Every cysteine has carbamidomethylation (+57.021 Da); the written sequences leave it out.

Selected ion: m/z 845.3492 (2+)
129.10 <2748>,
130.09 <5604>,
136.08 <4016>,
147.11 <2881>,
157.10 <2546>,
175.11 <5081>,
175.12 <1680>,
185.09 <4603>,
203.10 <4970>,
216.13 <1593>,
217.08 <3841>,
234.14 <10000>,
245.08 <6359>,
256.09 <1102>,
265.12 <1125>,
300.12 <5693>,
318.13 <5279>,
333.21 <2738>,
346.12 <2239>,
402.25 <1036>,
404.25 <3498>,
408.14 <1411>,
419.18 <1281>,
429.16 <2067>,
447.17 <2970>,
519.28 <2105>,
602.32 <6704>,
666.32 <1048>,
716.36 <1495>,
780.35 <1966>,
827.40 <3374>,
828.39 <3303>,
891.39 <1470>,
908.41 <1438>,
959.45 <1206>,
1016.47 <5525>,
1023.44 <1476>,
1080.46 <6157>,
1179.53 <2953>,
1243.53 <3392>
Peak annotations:
mz,ion
147.11,y1
234.14,y2
333.21,y3
404.25,y4
519.28,y5
666.32,y6
780.35,y7
908.41,y8
1023.44,y9
1080.46,y10
1243.53,y11
203.10,b2
318.13,b3
447.17,b4
129.10,y1-H2O
130.09,y1-NH3
216.13,y2-H2O
716.36,y7-CH4SO
891.39,y8-NH3
959.45,y9-CH4SO
1016.47,y10-CH4SO
1179.53,y11-CH4SO
185.09,b2-H2O
300.12,b3-H2O
429.16,b4-H2O
175.11,a2
419.18,a4
217.08,TD internal
245.08,DE internal
346.12,TDE internal
408.14,DEY internal
136.08,Imm-Y
Sequence: TTDEYGDQNM(ox)DAVSK
P(correct): 99%
Runners-up: none
Modifications: oxidation on M10 | Species: Spodoptera frugiperda | Precursor neutral mass: 1688.684 Da | Order not fixed by the main ion series: none

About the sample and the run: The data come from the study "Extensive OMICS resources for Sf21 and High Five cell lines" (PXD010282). The study's record names Spodoptera frugiperda and Trichoplusia ni. Recorded for this sample: strain: Sf21; material: cells; extract: tryptic peptides, high pH reversed-phase prefractionated; method: MaxQuant Andromeda peak list, HCD FTMS. Cleaved with trypsin. Charge deconvolution was applied to those fragments whose charge was readable.